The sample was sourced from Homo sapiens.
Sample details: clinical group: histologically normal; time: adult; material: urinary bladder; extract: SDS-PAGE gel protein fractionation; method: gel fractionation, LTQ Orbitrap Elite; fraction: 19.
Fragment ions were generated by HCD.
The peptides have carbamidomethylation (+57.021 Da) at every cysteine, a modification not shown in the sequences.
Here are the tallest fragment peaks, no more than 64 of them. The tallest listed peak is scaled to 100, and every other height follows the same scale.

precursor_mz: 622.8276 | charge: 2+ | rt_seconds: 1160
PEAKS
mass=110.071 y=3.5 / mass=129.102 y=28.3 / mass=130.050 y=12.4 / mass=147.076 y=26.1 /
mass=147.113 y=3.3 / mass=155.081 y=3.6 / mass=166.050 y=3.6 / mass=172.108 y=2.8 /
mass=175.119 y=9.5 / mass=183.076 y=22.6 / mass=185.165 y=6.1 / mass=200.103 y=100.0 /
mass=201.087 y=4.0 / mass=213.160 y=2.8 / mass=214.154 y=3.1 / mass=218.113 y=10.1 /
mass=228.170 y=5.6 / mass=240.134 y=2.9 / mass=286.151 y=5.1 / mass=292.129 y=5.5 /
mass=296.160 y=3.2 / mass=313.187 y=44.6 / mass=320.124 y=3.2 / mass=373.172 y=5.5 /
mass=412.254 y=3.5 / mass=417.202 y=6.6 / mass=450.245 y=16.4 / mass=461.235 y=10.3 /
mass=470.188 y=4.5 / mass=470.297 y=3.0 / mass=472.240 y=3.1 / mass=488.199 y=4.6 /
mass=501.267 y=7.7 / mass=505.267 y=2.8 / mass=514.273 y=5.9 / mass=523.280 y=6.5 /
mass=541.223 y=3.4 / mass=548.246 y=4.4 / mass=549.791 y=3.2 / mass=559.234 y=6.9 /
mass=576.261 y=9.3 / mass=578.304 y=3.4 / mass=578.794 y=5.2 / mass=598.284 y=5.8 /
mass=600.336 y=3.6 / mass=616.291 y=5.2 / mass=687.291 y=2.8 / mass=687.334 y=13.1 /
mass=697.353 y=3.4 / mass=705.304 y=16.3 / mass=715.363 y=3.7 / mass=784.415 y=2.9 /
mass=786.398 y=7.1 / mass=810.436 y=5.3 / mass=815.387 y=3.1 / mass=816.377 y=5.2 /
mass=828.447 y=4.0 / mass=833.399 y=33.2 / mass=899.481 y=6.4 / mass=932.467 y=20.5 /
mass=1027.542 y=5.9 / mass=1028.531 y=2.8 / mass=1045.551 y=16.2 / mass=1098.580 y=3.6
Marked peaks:
130.050	y(1)-NH3
147.076	y(1)
172.108	a(2)
183.076	b(2)-NH3
185.165	int. LV-CO
200.103	b(2)
201.087	y(2)-NH3
213.160	int. LV
218.113	y(2)
228.170	int. VK
296.160	b(3)-NH3
313.187	b(3)
373.172	int. KED
412.254	b(4)
417.202	y(7)^2
461.235	y(4)
470.297	int. LVKE
472.240	int. VKED
488.199	int. EDKD
501.267	int. KEDK
505.267	b(9)-H2O^2
514.273	b(9)^2
523.280	y(9)^2
549.791	b(10)^2
559.234	y(5)-NH3
576.261	y(5)
578.304	y(10)-H2O^2
578.794	y(10)-NH3^2
687.291	y(6)-H2O
705.304	y(6)
784.415	b(7)
815.387	y(7)-H2O
816.377	y(7)-NH3
833.399	y(7)
932.467	y(8)
1027.542	b(9)
1028.531	y(9)-NH3
1045.551	y(9)
1098.580	b(10)
Proposed sequence: AQLVKEDKDAQ
Probability: 0.99
Mods: none | Chemical formula: C52H89N15O20 | Explained intensity: 74% | Source protein: Cell surface glycoprotein MUC18 (MCAM, P43121) | Position in protein: 210-220 | Order not shown by the fragments: A1-Q2, K8-D9